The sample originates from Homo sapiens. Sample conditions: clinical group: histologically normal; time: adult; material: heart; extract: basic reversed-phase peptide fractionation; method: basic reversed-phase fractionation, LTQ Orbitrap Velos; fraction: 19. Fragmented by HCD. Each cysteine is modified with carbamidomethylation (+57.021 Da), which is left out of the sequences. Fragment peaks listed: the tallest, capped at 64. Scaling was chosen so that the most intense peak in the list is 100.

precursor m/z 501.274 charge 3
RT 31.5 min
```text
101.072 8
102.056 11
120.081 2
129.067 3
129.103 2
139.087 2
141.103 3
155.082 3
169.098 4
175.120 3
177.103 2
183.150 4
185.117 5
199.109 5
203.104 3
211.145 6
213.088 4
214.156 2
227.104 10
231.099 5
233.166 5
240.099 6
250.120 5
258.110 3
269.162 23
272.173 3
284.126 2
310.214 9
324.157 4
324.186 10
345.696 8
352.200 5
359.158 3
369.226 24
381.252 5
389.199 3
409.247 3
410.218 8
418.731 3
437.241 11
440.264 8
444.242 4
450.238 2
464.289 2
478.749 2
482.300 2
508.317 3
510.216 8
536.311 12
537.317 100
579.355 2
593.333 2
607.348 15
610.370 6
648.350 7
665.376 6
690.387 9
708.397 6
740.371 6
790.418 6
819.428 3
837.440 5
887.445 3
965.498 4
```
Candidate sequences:
1. PEPIVATEQPAPPR	0.99
Modifications: none
Monoisotopic mass: 1500.7936 Da
Cleavages seen: 12 of 13
Protein match: Titin (TTN, Q8WZ42)
Position in protein: 29464-29477
Precursor neutral mass: 1500.800 Da
Fragment assignments:
537.32 → y5
369.23 → y3
269.16 → y5++
607.35 → b6
536.31 → b5
102.06 → Imm-E
437.24 → b4
227.10 → b2
690.39 → b7-H2O
310.21 → internal-PIV
101.07 → Imm-Q
440.26 → y4
648.35 → y6-NH3
240.10 → internal-EQ-H2O
211.15 → internal-PI
665.38 → y6
708.40 → b7
185.12 → y3++
837.44 → b8
231.10 → internal-TE
381.25 → internal-PIVA
352.20 → y3-NH3
199.11 → a2
183.15 → internal-PI-CO
169.10 → internal-PA
213.09 → internal-TE-H2O
324.16 → b3
965.50 → b9
819.43 → b8-H2O
359.16 → internal-TEQ
258.11 → internal-EQ
175.12 → y1
508.32 → a5
272.17 → y2
203.10 → internal-TE-CO
409.25 → a4
389.20 → y7-NH3++
141.10 → internal-PA-CO
579.36 → a6
482.30 → internal-PIVAT